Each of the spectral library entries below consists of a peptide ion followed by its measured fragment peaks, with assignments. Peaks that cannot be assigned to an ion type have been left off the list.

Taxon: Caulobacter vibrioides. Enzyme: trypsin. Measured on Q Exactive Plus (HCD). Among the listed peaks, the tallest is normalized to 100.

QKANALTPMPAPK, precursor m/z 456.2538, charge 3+
101.071=26 = a1
129.102=46 = y1-H2O
130.087=6 = y1-NH3
141.102=7 = internal PA-CO
147.113=21 = y1
157.133=24 = internal AL-CO
169.097=14 = internal PA
185.128=17 = internal AL
186.086=5 = internal AN
197.128=5 = internal LT-H2O
201.105=39 = internal PM-CO
215.140=4 = internal LT
226.155=15 = y2-H2O
229.100=31 = internal PM
240.134=8 = b2-NH3
244.165=96 = y2
320.678=25 = y6 2+
355.695=8 = b7-NH3 2+
404.226=7 = b8-NH3 2+
412.255=100 = y4
495.268=19 = b5-H2O
496.252=8 = b5-NH3
513.273=6 = b5
543.297=28 = y5
640.349=81 = y6
741.396=23 = y7
Confidence: confident, 99%